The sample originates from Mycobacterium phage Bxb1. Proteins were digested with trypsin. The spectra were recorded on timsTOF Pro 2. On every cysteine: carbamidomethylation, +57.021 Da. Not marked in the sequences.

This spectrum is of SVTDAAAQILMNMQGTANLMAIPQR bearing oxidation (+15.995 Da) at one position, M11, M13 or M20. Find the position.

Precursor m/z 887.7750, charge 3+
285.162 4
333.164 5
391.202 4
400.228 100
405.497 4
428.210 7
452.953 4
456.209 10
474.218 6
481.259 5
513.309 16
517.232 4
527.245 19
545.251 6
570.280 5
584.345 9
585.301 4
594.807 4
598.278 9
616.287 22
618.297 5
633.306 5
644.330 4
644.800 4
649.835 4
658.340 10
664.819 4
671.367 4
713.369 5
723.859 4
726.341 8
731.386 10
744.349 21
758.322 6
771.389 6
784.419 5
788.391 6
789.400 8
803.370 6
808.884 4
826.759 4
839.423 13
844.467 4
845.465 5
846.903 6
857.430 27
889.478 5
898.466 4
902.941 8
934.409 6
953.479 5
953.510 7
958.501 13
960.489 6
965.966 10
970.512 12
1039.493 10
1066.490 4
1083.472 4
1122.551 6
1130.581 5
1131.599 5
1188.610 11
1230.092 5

M20 fits y12++ at 658.340, y6 at 731.386 and y8 at 958.501; the alternative, M13, fails to. y12++ at 658.340, y6 at 731.386 and y8 at 958.501 will fit M20 but will not fit M11. The modification is assigned to M20: SVTDAAAQILMNMQGTANLM(+15.99)AIPQR.

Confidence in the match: 0.99
Labelled peaks: [(400.228, "y3"), (513.309, "y4"), (584.345, "y5"), (731.386, "y6"), (844.467, "y7"), (958.501, "y8"), (1130.581, "y10"), (658.340, "y12++"), (723.859, "y13++"), (902.941, "y16++"), (474.218, "b5"), (545.251, "b6"), (616.287, "b7"), (744.349, "b8"), (857.430, "b9"), (970.512, "b10"), (585.301, "y11-H2O++"), (649.835, "y12-NH3++"), (456.209, "b5-H2O"), (527.245, "b6-H2O"), (598.278, "b7-H2O"), (726.341, "b8-H2O"), (839.423, "b9-H2O"), (953.479, "b10-NH3")]